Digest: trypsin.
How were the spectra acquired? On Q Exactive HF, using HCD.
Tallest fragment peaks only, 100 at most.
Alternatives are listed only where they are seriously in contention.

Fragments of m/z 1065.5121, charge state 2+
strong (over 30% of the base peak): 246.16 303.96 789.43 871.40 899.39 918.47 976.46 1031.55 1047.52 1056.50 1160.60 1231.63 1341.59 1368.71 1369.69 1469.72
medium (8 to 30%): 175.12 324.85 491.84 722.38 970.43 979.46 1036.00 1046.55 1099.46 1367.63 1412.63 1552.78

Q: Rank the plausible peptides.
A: {"(-17.03)-QKYEETHAELEASQKEAR": "high, 99%"}

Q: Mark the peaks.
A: 175.12: y1, 246.16: y2, 789.43: y7, 871.40: a7, 899.39: b7, 918.47: y8, 970.43: b8, 1031.55: y9, 1056.50: p-H2O++, 1099.46: b9, 1160.60: y10, 1231.63: y11, 1341.59: b11, 1412.63: b12, 1469.72: y13

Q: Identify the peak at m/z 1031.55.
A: At m/z 1031.55: y9, corresponding to the last 9 residues (LEASQKEAR), charge 1+.